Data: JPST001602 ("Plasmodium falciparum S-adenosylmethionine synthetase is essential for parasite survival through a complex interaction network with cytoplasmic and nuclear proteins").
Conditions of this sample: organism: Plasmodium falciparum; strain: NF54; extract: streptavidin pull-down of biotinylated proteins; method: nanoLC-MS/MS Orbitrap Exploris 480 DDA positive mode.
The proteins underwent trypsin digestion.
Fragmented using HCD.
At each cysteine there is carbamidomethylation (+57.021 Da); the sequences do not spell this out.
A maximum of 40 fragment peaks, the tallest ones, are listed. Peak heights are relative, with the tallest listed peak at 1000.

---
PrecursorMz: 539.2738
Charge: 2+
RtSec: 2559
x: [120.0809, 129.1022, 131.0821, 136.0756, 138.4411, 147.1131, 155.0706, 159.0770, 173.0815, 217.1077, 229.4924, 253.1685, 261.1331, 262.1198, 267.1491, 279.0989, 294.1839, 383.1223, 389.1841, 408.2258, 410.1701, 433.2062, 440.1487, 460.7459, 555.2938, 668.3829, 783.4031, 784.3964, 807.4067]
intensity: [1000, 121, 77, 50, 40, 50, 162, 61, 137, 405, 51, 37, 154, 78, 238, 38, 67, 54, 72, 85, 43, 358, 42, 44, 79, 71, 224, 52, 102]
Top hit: FFDIFNFK (prob. 99%)
Backbone bonds with an ion: 6 of 7
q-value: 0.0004
Measured neutral mass: 1076.533 Da
Residues the ladder does not order: none
Peak labels: 147.1131 = y1; 294.1839 = y2; 408.2258 = y3; 555.2938 = y4; 668.3829 = y5; 783.4031 = y6; 410.1701 = b3; 129.1022 = y1-H2O; 267.1491 = a2; 262.1198 = internal FN; 120.0809 = immonium F